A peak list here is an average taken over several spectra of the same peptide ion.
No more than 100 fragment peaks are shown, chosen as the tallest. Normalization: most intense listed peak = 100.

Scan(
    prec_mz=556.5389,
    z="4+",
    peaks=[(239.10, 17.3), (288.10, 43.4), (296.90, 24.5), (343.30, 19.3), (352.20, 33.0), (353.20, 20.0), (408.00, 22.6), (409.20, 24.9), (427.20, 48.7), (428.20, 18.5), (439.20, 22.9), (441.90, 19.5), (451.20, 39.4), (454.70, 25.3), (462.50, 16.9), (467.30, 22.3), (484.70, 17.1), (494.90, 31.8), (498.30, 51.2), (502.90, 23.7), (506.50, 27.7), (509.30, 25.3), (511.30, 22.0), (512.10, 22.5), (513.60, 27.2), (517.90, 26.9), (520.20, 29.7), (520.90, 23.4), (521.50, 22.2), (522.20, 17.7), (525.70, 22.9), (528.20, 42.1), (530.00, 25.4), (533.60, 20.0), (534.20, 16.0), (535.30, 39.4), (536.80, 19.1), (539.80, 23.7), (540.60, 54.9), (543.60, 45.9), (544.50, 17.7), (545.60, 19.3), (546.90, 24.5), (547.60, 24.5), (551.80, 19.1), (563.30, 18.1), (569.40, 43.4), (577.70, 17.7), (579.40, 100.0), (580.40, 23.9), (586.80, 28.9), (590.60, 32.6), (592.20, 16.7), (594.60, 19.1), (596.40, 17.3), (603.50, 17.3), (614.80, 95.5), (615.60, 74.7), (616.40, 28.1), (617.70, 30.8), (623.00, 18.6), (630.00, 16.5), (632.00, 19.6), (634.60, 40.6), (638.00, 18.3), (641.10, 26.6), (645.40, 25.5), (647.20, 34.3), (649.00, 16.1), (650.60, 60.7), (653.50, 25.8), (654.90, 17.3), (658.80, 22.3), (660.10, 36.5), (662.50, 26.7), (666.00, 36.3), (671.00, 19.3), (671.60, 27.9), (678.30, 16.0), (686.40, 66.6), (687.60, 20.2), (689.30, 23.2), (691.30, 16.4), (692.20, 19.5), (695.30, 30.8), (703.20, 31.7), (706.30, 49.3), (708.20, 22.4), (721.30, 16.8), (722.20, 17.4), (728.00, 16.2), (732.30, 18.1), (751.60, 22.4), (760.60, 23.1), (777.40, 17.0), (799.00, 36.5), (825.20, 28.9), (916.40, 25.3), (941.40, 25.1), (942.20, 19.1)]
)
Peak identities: 579.40 -> y11^2+, 614.80 -> y12^2+, 650.60 -> y13^2+, 498.30 -> b10^2+, 706.30 -> b7, 427.20 -> b8^2+, 288.10 -> y2, 569.40 -> b12^2+, 451.20 -> b4, 352.20 -> b3, 916.40 -> y8, 239.10 -> b2
Possible sequences:
* THLVSPAM(ox)AAAAAVTGHFADIR | very high, 99%
Modifications: oxidation on M8 | Chemical formula: C97H155N29O29S | Theoretical neutral mass: 2222.1266 Da | Share of listed intensity explained: 22% | Bond coverage: 11 of 21 | Source protein: 3-isopropylmalate dehydratase large subunit (leuC, P0A6A6)

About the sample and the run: The sample was prepared from Escherichia coli. How were the ions fragmented? By CID. The fragment scans are low resolution (about ±0.5 m/z).